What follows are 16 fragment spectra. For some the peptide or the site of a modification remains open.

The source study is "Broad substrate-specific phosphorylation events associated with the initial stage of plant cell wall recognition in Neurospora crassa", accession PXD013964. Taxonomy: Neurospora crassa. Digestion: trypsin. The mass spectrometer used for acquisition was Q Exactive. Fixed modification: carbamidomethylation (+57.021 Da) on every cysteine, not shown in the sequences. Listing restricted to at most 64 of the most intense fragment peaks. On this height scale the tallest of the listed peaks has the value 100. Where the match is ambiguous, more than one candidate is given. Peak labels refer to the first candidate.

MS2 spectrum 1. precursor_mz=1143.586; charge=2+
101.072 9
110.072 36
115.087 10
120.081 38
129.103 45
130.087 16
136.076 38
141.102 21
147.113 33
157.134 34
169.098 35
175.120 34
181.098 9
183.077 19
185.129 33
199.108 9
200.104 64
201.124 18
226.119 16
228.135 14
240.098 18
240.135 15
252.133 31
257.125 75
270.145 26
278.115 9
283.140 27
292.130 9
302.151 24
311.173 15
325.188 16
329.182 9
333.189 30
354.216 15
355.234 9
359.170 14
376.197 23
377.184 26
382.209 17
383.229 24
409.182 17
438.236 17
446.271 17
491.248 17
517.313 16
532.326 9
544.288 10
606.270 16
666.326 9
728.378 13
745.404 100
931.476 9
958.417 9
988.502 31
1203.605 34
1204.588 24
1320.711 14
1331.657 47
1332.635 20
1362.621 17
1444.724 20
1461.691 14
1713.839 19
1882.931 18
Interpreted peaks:
147.113,y1
491.248,y4
606.270,y5
185.129,b2
129.103,y1-H2O
130.087,y1-NH3
157.134,a2
136.076,imm(Y)
First choice: AILSGPAGGVVGYAITSYDENTK picked at isotope +3
Posterior probability: 0.50
Competing matches: nothing close

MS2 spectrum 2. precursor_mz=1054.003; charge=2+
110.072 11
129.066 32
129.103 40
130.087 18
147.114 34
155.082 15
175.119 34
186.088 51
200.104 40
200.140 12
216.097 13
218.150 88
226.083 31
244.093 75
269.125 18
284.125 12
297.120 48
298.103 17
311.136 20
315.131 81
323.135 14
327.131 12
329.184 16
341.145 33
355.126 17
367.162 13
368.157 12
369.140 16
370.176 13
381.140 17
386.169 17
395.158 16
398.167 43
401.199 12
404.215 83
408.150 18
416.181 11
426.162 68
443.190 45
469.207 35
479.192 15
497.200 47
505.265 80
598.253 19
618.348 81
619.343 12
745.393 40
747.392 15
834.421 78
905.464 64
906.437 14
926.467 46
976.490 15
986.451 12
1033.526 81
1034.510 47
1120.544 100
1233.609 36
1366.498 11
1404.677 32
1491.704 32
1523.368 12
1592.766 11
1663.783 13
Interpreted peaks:
147.114,y1
218.150,y2
404.215,y4
505.265,y5
618.348,y6
747.392,y7
834.421,y8
905.464,y9
976.490,y10
1033.526,y11
1120.544,y12
1233.609,y13
1404.677,y15
1491.704,y16
1592.766,y17
1663.783,y18
129.066,b2
200.104,b3
443.190,b5
986.451,b11
129.103,y1-H2O
130.087,y1-NH3
200.140,y2-H2O
329.184,y3-H2O
297.120,b4-NH3
426.162,b5-NH3
497.200,b6-NH3
598.253,b7-NH3
186.088,int. AN
216.097,int. SGA
226.083,int. NE-H2O
244.093,int. NE
315.131,int. ANE
386.169,int. AANE
416.181,int. NEAT
First choice: GAANEATSGNLSGAASELTGEAK picked at isotope +1
Posterior probability: 0.98
Competing matches: nothing close
Mods: none | Formula: C84H140N26O37 | Species: Neurospora crassa | Order not shown by the fragments: G1-A2, N4-E5, G9-N10, G20-E21

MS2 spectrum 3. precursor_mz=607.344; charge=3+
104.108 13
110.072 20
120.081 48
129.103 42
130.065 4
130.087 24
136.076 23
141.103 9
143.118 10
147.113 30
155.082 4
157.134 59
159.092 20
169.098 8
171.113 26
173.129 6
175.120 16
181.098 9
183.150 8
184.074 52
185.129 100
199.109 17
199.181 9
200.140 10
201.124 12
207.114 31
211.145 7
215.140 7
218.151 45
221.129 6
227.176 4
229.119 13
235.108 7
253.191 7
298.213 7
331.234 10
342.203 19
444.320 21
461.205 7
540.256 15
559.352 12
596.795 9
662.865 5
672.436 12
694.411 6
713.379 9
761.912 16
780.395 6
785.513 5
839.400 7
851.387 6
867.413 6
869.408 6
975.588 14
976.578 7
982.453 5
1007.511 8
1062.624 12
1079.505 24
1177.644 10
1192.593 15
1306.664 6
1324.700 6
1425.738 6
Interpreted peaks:
147.113,y1
218.151,y2
331.234,y3
444.320,y4
559.352,y5
672.436,y6
785.513,y7
1177.644,y11
1324.700,y12
662.865,y12²⁺
1425.738,y13
713.379,y13²⁺
761.912,y14²⁺
185.129,b2
298.213,b3
780.395,b7
867.413,b8
129.103,y1-H2O
130.087,y1-NH3
200.140,y2-H2O
201.124,y2-NH3
157.134,a2
141.103,int. PA-CO
169.098,int. PA
171.113,int. PT-CO
181.098,int. PT-H2O
183.150,int. LP-CO
199.109,int. PT
199.181,int. LI-CO
211.145,int. LP
227.176,int. LI
229.119,int. ID
342.203,int. LID
120.081,imm(F)
First choice: IALPTFDSPALIDLIAK + a sodium ion in place of a proton (+21.982 Da) (site open)
Posterior probability: 0.90
Competing matches: nothing close
Species: Neurospora crassa

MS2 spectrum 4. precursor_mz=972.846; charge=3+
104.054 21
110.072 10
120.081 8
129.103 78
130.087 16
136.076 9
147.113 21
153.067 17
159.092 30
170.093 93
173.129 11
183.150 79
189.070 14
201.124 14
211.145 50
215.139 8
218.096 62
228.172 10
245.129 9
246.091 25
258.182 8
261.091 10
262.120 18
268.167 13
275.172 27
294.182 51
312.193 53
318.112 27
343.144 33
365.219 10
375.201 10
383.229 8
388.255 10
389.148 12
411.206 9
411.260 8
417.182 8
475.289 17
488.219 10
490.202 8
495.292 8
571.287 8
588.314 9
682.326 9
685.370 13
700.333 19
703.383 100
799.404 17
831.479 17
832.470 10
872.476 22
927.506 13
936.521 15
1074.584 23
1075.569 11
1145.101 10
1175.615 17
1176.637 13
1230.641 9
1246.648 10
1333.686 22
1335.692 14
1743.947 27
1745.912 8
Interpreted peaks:
147.113,y1
275.172,y3
388.255,y4
475.289,y5
703.383,y7
831.479,y8
1074.584,y10
1175.615,y11
588.314,y11²⁺
1246.648,y12
1333.686,y13
1743.947,y17
872.476,y17²⁺
936.521,y18²⁺
1230.641,y24²⁺
246.091,b2
343.144,b3
129.103,y1-H2O
130.087,y1-NH3
201.124,y2-NH3
685.370,y7-H2O
927.506,y18-H2O²⁺
218.096,a2
183.150,int. PL-CO
189.070,int. GM
211.145,int. PL
215.139,int. LT
228.172,int. VK
261.091,int. ME
294.182,int. PLT-H2O
312.193,int. PLT
318.112,int. GME
383.229,int. PLTA
389.148,int. AGME
411.260,int. PITV
417.182,int. GMEV
571.287,int. PLTAGM
104.054,imm(M)
159.092,imm(W)
First choice: NMPLTAGMEVKPITVSATGWKPMSIGAK picked at isotope +1
Posterior probability: 0.99
Competing matches: nothing close
Mods: none | Formula: C129H215N33O37S3 | Species: Neurospora crassa | Order not shown by the fragments: N1-M2, T5-V10, P12-V15, G19-W20, P22-M23, G26-A27

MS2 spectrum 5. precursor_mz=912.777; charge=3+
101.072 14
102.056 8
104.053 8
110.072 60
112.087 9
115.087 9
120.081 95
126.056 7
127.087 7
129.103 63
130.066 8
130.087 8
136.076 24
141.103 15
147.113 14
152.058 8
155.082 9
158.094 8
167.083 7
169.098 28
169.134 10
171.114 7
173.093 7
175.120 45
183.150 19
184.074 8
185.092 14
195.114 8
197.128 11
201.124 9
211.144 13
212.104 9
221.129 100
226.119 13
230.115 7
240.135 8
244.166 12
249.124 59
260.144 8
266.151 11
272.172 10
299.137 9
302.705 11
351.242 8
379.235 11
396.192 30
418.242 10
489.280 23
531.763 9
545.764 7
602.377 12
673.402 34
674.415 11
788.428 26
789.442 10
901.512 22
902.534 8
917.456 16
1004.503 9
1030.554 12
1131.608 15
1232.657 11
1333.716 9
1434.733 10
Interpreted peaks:
175.120,y1
418.242,y4
489.280,y5
673.402,y7
788.428,y8
901.512,y9
1030.554,y10
1131.608,y11
1232.657,y12
1434.733,y14
249.124,b2
396.192,b3
158.094,y1-NH3
545.764,b9-H3PO4²⁺
221.129,a2
155.082,int. AT-H2O
173.093,int. AT
212.104,int. QT-H2O
230.115,int. QT
260.144,int. MK
101.072,imm(Q)
102.056,imm(E)
104.053,imm(M)
110.072,imm(H)
112.087,imm(R-NH3)
120.081,imm(F)
First choice: TFFMKS(+79.97)QTHLTTTTELDALAATAR picked at isotope +1
Posterior probability: 0.60
Competing matches: TFFMKSQT(+79.97)HLTTTTELDALAATAR picked at isotope +1, probability 0.40
Localization is not certain.
Species: Neurospora crassa

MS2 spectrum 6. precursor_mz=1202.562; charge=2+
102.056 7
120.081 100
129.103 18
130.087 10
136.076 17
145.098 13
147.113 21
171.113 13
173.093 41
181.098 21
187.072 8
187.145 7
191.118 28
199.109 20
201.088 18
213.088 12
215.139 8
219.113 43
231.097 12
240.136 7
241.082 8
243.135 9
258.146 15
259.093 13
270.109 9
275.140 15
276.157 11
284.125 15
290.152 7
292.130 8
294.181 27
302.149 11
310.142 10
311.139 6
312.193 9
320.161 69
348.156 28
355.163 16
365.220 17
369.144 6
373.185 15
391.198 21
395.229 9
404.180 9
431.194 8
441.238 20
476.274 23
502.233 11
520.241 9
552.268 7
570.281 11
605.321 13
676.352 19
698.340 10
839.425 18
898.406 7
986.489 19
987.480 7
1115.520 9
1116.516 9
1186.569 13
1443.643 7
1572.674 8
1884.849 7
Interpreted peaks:
147.113,y1
276.157,y2
476.274,y4
605.321,y5
676.352,y6
839.425,y7
986.489,y8
1115.520,y9
1186.569,y10
173.093,b2
320.161,b3
391.198,b4
520.241,b5
129.103,y1-H2O
130.087,y1-NH3
258.146,y2-H2O
302.149,b3-H2O
373.185,b4-H2O
502.233,b5-H2O
145.098,a2
171.113,int. PT-CO
181.098,int. PT-H2O
187.145,int. TL-CO
191.118,int. AF-CO
199.109,int. PT
201.088,int. AE
215.139,int. TL
219.113,int. AF
231.097,int. EE-CO
241.082,int. EE-H2O
243.135,int. LE
259.093,int. EE
290.152,int. AFA
294.181,int. PTL-H2O
311.139,int. FY
312.193,int. PTL
348.156,int. FAE
441.238,int. EPTL
570.281,int. PTLEE
698.340,int. PTLEEQ
102.056,imm(E)
120.081,imm(F)
136.076,imm(Y)
1116.516,y9 iso1
First choice: TAFAEPTLEEQAEFYAESIEK picked at isotope +1
Posterior probability: 0.60
Competing matches: TAFAEPTLEEQ(+0.98)AEFYAESIEK, probability 0.20
Deamidation and a 13C precursor both add about 1 Da.

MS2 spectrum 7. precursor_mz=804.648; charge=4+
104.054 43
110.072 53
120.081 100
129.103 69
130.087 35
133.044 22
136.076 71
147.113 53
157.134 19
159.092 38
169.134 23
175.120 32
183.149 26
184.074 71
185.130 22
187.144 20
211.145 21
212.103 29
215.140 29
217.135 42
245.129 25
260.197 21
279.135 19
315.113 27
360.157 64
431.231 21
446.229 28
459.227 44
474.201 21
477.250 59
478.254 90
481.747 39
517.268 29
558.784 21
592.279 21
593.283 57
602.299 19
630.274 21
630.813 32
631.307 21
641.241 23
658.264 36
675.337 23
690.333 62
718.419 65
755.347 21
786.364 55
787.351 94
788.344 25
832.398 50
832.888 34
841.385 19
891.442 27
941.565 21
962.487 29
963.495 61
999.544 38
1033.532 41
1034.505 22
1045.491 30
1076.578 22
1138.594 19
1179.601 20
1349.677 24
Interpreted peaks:
147.113,y1
260.197,y2
718.419,y6
963.495,y8
1076.578,y9
212.103,b4²⁺
891.442,b8
446.229,b8²⁺
962.487,b9
481.747,b9²⁺
1033.532,b10
517.268,b10²⁺
1349.677,b14
675.337,b14²⁺
755.347,b15²⁺
841.385,b17²⁺
130.087,y1-NH3
558.784,b11-H2O²⁺
602.299,b12-H2O²⁺
630.813,b13-H2O²⁺
832.398,b17-H2O²⁺
129.103,a2
157.134,int. LA-CO
185.130,int. LA
187.144,int. TI-CO
215.140,int. TI
217.135,int. PF-CO
245.129,int. PF
360.157,int. PFD
459.227,int. PFDV
474.201,int. NPFD
104.054,imm(M)
110.072,imm(H)
120.081,imm(F)
133.044,imm(C(cam))
First choice: VGEHHFLAAATSGACATIASDALMNPFDVIK picked at isotope +1
Posterior probability: 0.90
Competing matches: nothing close
Mods: only the fixed ones | Formula: C141H220N38O44S2 | Species: Neurospora crassa | Order not shown by the fragments: V1-H4, H5-A8, T11-A14, A16-T17, I18-A22, M24-N25, P26-V29

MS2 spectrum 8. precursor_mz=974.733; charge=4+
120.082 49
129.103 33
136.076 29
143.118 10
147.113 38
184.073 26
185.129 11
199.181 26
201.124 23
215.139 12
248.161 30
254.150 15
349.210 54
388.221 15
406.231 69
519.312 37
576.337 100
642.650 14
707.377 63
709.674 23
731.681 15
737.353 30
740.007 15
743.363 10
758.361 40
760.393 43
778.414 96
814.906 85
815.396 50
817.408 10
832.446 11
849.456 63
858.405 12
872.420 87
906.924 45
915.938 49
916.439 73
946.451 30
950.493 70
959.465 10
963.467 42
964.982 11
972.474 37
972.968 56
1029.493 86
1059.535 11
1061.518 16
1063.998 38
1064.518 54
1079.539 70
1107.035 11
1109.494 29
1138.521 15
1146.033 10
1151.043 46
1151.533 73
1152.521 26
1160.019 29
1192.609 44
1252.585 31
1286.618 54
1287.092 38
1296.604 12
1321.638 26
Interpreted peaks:
147.113,y1
248.161,y2
349.210,y3
406.231,y4
519.312,y5
576.337,y6
707.377,y7
778.414,y8
849.456,y9
950.493,y10
1079.539,y11
1192.609,y12
760.393,b8
817.408,b9
946.451,b10
1059.535,b11
1321.638,b13
758.361,b15²⁺
814.906,b16²⁺
872.420,b17²⁺
915.938,b18²⁺
972.474,b19²⁺
1029.493,b20²⁺
1109.494,b21²⁺
740.007,b21³⁺
1160.019,b22²⁺
129.103,y1-H2O
388.221,y4-H2O
1061.518,y11-H2O
743.363,b8-NH3
906.924,b18-H2O²⁺
963.467,b19-H2O²⁺
1151.043,b22-H2O²⁺
1151.533,b22-NH3²⁺
1286.618,b25-H2O²⁺
1287.092,b25-NH3²⁺
185.129,int. LA
201.124,int. SL
215.139,int. TL
120.082,imm(F)
916.439,b18²⁺ iso1
972.968,b19²⁺ iso1
First choice: RTGTSSGLGELFDHGIDSLNCTLASLLETAAMGLGTTK picked at isotope +1
Posterior probability: 0.90
Competing matches: RTGTSSGLGELFDHGIDSLN(+0.98)CTLASLLETAAMGLGTTK, probability 0.10
Deamidation and a 13C precursor both add about 1 Da.
Mods: only the fixed ones | Formula: C164H272N46O59S2 | Species: Neurospora crassa | Order not shown by the fragments: R1-L8, F12-D13, H14-G15, L23-L26

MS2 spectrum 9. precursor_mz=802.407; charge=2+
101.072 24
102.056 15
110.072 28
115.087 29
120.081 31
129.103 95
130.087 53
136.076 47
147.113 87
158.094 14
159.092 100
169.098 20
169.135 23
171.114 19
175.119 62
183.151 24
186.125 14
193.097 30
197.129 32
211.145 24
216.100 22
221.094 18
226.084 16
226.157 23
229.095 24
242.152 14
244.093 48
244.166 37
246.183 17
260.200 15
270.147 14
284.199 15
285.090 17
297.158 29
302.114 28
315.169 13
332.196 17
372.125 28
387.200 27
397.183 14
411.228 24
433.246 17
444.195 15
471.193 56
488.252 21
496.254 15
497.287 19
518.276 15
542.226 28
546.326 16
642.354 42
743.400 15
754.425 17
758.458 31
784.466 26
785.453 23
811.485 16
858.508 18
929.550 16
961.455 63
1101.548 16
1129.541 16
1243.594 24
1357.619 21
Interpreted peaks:
147.113,y1
246.183,y2
642.354,y6
444.195,b4
961.455,b8
1129.541,b10
1243.594,b11
1357.619,b12
129.103,y1-H2O
130.087,y1-NH3
115.087,a2
1101.548,a10
397.183,int. PANN
496.254,int. PANNV
518.276,int. DFVR
120.081,imm(F)
159.092,imm(W)
First choice: AAWDFVRDPANNVK picked at isotope +1
Posterior probability: 0.70
Competing matches: nothing close

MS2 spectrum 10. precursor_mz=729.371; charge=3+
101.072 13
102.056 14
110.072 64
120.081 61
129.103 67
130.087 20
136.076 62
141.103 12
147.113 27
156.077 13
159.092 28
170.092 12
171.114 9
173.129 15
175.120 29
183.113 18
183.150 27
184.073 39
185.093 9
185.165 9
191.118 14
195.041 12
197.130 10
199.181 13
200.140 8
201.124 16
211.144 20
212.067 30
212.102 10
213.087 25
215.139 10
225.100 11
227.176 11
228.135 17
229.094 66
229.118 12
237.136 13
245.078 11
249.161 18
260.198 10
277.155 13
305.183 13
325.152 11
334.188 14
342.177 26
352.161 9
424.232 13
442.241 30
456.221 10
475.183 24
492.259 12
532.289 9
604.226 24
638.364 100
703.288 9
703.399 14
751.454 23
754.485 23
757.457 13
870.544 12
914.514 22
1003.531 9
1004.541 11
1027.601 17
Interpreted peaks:
147.113,y1
305.183,y3
442.241,y4
638.364,y6
751.454,y7
914.514,y8
1027.601,y9
229.094,b2
342.177,b3
456.221,b4
129.103,y1-H2O
130.087,y1-NH3
200.140,y2-H2O
201.124,y2-NH3
424.232,y4-H2O
212.067,b2-NH3
325.152,b3-NH3
183.150,int. IP-CO
185.093,int. PD-CO
197.130,int. PV
211.144,int. IP
212.102,int. NP
213.087,int. PD
225.100,int. HS
228.135,int. NL
229.118,int. EV
237.136,int. VH
245.078,int. DE
249.161,int. LY-CO
277.155,int. LY
334.188,int. PVH
475.183,int. PDFD
492.259,int. PVHSA
604.226,int. PDFDE
102.056,imm(E)
110.072,imm(H)
120.081,imm(F)
136.076,imm(Y)
First choice: NNLNPDFDEVLYIPVHSAK picked at isotope +1
Posterior probability: 0.99
Competing matches: nothing close
Mods: none | Formula: C99H149N25O31 | Species: Neurospora crassa | Order not shown by the fragments: P5-V10, P14-V15, S17-A18

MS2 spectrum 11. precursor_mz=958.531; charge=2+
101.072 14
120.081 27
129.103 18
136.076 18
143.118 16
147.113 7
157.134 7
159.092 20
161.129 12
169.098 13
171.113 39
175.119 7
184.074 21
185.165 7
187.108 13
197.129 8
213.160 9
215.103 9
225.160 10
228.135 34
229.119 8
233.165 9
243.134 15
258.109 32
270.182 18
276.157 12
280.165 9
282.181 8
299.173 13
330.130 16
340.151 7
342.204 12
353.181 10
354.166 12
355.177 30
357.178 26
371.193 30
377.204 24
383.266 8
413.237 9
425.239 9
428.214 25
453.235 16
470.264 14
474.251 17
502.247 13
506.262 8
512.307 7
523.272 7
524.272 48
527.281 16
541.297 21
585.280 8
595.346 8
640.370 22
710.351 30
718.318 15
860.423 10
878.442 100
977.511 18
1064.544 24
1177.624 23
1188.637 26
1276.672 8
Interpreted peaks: nothing assigned
First choice: none found

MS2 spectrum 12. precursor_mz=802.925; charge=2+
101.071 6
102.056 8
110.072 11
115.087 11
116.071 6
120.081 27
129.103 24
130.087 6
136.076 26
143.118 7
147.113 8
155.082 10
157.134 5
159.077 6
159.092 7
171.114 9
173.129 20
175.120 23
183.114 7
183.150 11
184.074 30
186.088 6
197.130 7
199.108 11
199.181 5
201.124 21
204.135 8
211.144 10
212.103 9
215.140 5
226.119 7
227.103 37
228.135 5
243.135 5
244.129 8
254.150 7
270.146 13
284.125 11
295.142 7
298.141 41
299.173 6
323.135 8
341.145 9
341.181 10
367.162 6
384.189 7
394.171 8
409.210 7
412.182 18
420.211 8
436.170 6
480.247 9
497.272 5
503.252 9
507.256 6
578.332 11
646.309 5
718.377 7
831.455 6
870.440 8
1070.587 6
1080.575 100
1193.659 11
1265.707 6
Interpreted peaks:
175.120,y1
578.332,y4
870.440,y6
1080.575,y8
1193.659,y9
212.103,b3
341.145,b4
412.182,b5
323.135,b4-H2O
394.171,b5-H2O
507.256,b6-H2O
384.189,a5
284.125,int. GPE
298.141,int. PEA
436.170,int. YEE(+14.02)
503.252,int. PIYE
646.309,int. PIYEE(+14.02)
102.056,imm(E)
120.081,imm(F)
136.076,imm(Y)
First choice: GGPEALPIYEE(+14.02)LFR
Posterior probability: 0.80
Competing matches: nothing close

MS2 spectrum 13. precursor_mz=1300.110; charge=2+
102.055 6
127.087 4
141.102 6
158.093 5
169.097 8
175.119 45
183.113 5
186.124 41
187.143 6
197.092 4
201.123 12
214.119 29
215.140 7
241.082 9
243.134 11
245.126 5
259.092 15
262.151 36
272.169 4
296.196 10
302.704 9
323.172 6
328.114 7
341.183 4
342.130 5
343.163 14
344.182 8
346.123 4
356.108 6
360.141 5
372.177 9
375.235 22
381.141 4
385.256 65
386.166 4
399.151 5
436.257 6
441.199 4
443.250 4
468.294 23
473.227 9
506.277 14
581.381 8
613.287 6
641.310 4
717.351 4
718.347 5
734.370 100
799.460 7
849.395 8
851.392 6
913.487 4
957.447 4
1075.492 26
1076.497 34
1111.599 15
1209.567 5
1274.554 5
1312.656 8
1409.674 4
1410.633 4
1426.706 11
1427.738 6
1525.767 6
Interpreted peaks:
175.119,y1
385.256,y3
1209.567,y10
1410.633,y13
201.123,b2
443.250,b4
158.093,y1-NH3
468.294,y4-H3PO4
581.381,y5-H3PO4
913.487,y8-H3PO4
1111.599,y10-H3PO4
1312.656,y13-H3PO4
1426.706,y14-H3PO4
1525.767,y15-H3PO4
183.113,b2-H2O
296.196,b3-H2O
641.310,b6-H2O
957.447,b10-H2O
328.114,int. EES-H2O
343.163,int. GSPT
344.182,int. TIE
346.123,int. EES
372.177,int. IEE
473.227,int. TIEE
102.055,imm(E)
First choice: VTIEESASSAVNGGSPTNSMLT(+79.97)PIR picked at isotope +1
Posterior probability: 0.99
Competing matches: nothing close
Mods: phosphorylation on T22 | Formula: C104H177N30O43PS | Species: Neurospora crassa | Order not shown by the fragments: V1-T2, I3-E4, E5-N12, G13-S15, P16-T22, P23-I24

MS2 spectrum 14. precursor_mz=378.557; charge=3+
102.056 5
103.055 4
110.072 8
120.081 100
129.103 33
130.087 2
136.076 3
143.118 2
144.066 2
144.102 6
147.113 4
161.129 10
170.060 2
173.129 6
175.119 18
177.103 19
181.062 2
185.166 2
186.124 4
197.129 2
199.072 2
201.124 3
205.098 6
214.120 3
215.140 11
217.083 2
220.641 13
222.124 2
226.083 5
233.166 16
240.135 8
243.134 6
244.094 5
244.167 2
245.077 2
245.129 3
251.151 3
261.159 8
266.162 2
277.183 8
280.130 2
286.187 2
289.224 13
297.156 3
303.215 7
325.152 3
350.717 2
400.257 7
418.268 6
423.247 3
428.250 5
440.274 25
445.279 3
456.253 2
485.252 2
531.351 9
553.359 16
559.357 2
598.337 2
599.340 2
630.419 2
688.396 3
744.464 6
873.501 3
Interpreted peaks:
147.113,y1
289.224,y2
418.268,y3
531.351,y4
630.419,y5
744.464,y6
873.501,y7
261.159,b2
129.103,y1-H2O
130.087,y1-NH3
400.257,y3-H2O
201.124,y3-NH3²⁺
428.250,y7-H2O²⁺
233.166,a2
102.056,imm(E)
120.081,imm(F)
First choice: FLENVLEK(+14.02)K
Posterior probability: 0.65
Competing matches: FLENVLEKK(+14.02), probability 0.15; FLENVLE(+14.02)KK, probability 0.05
Localization is not certain.
Species: Neurospora crassa

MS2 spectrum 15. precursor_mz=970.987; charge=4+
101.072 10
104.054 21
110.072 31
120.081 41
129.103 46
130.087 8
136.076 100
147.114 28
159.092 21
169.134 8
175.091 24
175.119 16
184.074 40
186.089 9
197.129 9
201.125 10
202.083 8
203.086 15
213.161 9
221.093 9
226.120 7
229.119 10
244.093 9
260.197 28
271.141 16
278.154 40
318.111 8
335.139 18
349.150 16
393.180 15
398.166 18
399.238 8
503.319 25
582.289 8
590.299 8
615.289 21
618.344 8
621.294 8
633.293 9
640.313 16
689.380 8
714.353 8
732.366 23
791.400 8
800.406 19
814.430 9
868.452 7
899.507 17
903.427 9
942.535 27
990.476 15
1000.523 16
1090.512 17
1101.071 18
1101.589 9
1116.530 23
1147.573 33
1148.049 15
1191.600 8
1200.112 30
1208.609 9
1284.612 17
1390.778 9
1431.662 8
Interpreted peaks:
147.114,y1
260.197,y2
503.319,y4
618.344,y5
689.380,y6
1390.778,y13
1000.523,y19²⁺
1208.609,y23²⁺
221.093,b2
349.150,b4
633.293,b7
732.366,b8
903.427,b10
1116.530,b12
129.103,y1-H2O
130.087,y1-NH3
1200.112,y23-NH3²⁺
615.289,b7-H2O
714.353,b8-H2O
202.083,int. NS
229.119,int. DL
271.141,int. VGN
101.072,imm(Q)
110.072,imm(H)
120.081,imm(F)
136.076,imm(Y)
First choice: YGAGQGVVGNVNYANSESLNSDGVHGFLASLLADKDLK picked at isotope +1
Posterior probability: 0.80
Competing matches: YGAGQGVVGNVNYAN(+0.98)SESLNSDGVHGFLASLLADKDLK, probability 0.05
Deamidation and a 13C precursor both add about 1 Da.
Species: Neurospora crassa

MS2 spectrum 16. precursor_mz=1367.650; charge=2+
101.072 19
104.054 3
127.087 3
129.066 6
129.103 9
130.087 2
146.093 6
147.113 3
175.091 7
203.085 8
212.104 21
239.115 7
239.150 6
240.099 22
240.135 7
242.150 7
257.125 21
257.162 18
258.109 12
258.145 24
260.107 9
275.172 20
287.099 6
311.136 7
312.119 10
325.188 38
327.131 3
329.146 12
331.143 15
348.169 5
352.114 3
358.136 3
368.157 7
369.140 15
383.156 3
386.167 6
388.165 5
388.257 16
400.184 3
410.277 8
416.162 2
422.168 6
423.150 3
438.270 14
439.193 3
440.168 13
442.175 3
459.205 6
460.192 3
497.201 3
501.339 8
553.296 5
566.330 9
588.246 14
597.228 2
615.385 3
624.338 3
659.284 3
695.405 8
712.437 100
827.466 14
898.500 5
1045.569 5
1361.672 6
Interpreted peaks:
147.113,y1
275.172,y2
388.257,y3
501.339,y4
615.385,y5
712.437,y6
827.466,y7
898.500,y8
1045.569,y9
203.085,b2
331.143,b3
459.205,b4
588.246,b5
659.284,b6
129.103,y1-H2O
130.087,y1-NH3
257.162,y2-H2O
258.145,y2-NH3
695.405,y6-NH3
442.175,b4-NH3
175.091,a2
129.066,int. AG
212.104,int. PN
240.099,int. QE-H2O
242.150,int. IQ
257.125,int. QQ
258.109,int. QE
260.107,int. MQ
287.099,int. GGGD
311.136,int. QEA-H2O
325.188,int. PNL
327.131,int. DPN
329.146,int. QEA
368.157,int. QQE-H2O
386.167,int. QQE
388.165,int. MQQ
438.270,int. PNLI
566.330,int. PNLIQ
101.072,imm(Q)
104.054,imm(M)
First choice: AMQQEAGGGDLSGGIGQMFADPNLIQK picked at isotope +1
Posterior probability: 0.98
Competing matches: nothing close
Mods: none | Formula: C115H185N33O40S2 | Species: Neurospora crassa | Order not shown by the fragments: A1-M2, G7-M18